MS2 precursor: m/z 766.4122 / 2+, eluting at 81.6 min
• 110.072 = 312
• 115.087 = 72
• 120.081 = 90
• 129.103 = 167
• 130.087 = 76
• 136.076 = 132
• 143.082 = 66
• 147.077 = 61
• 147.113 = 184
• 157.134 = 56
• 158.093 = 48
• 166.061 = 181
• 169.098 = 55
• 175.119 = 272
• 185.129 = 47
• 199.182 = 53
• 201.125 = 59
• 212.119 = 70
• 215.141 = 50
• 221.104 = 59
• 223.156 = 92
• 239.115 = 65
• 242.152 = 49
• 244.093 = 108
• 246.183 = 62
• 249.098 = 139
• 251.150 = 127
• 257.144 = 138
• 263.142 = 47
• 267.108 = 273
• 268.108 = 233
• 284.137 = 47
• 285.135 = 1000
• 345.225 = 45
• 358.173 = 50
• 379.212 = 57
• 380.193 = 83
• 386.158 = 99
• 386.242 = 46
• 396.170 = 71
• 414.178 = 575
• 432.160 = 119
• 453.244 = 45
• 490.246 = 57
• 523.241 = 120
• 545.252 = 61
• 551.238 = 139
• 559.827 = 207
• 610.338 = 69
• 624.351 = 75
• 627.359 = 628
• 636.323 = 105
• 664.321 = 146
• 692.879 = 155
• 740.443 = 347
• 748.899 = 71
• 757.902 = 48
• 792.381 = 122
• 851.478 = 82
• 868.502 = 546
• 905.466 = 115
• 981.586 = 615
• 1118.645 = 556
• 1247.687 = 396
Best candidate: FHEHLQLPNAGIR (confident)
Formula: C69H106N22O18
Calculated mass: 1530.8055 Da
Precursor error: +2.8 ppm
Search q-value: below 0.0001
Species: Caenorhabditis elegans
Order not shown by the fragments: P8-A10, G11-I12
Explained peaks:
• 110.072 = 312 immonium H
• 115.087 = 72 ?
• 120.081 = 90 immonium F
• 129.103 = 167 ?
• 130.087 = 76 ?
• 136.076 = 132 ?
• 143.082 = 66 ?
• 147.077 = 61 ?
• 147.113 = 184 ?
• 157.134 = 56 ?
• 158.093 = 48 y(1)-NH3
• 166.061 = 181 ?
• 169.098 = 55 ?
• 175.119 = 272 y(1)
• 185.129 = 47 ?
• 199.182 = 53 ?
• 201.125 = 59 ?
• 212.119 = 70 ?
• 215.141 = 50 ?
• 221.104 = 59 ?
• 223.156 = 92 int HL-CO
• 239.115 = 65 int HE-CO
• 242.152 = 49 int LQ
• 244.093 = 108 ?
• 246.183 = 62 ?
• 249.098 = 139 int HE-H2O
• 251.150 = 127 int HL
• 257.144 = 138 ?
• 263.142 = 47 ?
• 267.108 = 273 int HE
• 268.108 = 233 ?
• 284.137 = 47 ?
• 285.135 = 1000 b(2)
• 345.225 = 45 y(3)
• 358.173 = 50 ?
• 379.212 = 57 int HLQ
• 380.193 = 83 int EHL
• 386.158 = 99 ?
• 386.242 = 46 ?
• 396.170 = 71 b(3)-H2O
• 414.178 = 575 b(3)
• 432.160 = 119 ?
• 453.244 = 45 int QLPN
• 490.246 = 57 ?
• 523.241 = 120 a(4)
• 545.252 = 61 ?
• 551.238 = 139 b(4)
• 559.827 = 207 y(10)++
• 610.338 = 69 y(6)-NH3
• 624.351 = 75 y(11)++
• 627.359 = 628 y(6)
• 636.323 = 105 a(5)
• 664.321 = 146 b(5)
• 692.879 = 155 y(12)++
• 740.443 = 347 y(7)
• 748.899 = 71 ?
• 757.902 = 48 p-NH3++
• 792.381 = 122 b(6)
• 851.478 = 82 y(8)-NH3
• 868.502 = 546 y(8)
• 905.466 = 115 b(7)
• 981.586 = 615 y(9)
• 1118.645 = 556 y(10)
• 1247.687 = 396 y(11)

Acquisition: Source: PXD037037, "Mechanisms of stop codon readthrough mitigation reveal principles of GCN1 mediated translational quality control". Organisms in this study: Caenorhabditis elegans and Homo sapiens. Protein cleavage by trypsin. Acquired on Q Exactive HF with HCD.